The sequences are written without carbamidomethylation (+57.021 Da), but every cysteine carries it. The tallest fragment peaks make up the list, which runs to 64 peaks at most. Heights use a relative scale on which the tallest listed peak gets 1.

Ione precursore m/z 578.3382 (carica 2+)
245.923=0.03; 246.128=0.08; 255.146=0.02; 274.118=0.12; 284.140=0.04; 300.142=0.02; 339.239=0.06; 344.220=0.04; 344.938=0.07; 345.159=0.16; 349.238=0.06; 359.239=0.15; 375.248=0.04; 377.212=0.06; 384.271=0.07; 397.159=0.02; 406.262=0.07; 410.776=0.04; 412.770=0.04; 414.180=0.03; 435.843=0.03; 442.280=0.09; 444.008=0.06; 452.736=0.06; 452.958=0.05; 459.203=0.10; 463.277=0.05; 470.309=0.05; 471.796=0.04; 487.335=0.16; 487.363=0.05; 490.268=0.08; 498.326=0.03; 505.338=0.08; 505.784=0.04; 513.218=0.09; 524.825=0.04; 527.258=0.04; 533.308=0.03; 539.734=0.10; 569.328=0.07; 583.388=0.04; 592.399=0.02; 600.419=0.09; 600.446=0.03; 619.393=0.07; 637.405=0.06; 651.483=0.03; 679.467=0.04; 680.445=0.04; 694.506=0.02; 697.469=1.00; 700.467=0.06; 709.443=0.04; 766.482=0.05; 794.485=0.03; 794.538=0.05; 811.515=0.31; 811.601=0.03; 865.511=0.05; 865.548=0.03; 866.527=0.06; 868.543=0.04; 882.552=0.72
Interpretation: CIANPIKLAR
Est. probability: 0.99
PTMs: only the fixed ones | Formula: C50H90N16O13S | Theoretical neutral mass: 1154.6594 Da | Mass error: +2.1 ppm | Share of listed intensity explained: 61% | Cleavages seen: 7 of 9 | Measured neutral mass: 1154.662 Da | Residues the ladder does not order: L8-R10
Explained peaks: y3+ at 359.239, y4+ at 487.335, y5+ at 600.419, y6+ at 697.469, y6++ at 349.238, y7+ at 811.515, y7++ at 406.262, y8+ at 882.552, y9++ at 498.326, b2+ at 274.118, b3+ at 345.159, b4+ at 459.203, y4-NH3+ at 470.309, y5-NH3+ at 583.388, y6-NH3+ at 680.445, y7-NH3+ at 794.485, a2+ at 246.128, prec-H2O++ at 569.328, internal-PIK at 339.239

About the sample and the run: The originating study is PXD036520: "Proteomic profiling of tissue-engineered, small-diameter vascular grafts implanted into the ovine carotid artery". The sample analysed here came from Ovis aries. The protease here was trypsin. Mass spectrometer: timsTOF Pro.